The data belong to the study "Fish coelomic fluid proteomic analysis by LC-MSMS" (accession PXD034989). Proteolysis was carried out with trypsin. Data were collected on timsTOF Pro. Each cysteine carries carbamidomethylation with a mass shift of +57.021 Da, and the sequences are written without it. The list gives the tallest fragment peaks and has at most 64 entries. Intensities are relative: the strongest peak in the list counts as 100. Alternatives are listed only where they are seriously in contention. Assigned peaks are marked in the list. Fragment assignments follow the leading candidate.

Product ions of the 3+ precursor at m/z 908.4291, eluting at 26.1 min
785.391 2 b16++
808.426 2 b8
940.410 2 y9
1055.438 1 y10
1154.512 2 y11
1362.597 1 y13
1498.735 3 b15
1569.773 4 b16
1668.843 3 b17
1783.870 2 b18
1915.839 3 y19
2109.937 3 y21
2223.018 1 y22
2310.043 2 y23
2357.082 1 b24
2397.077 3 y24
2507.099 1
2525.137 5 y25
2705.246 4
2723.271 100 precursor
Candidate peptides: {"VVQSSLGHPQGAAEHAVDGNSNSNYGK": "90%"}
Modified residues: none; Error: -1.5 ppm; Backbone bonds with an ion: 12 of 26; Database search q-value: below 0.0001; Protein match: Uncharacterized protein LOC113041681 isoform X1 (LOC113041681, A0A6P6J6Z2); Measured neutral mass: 2722.265 Da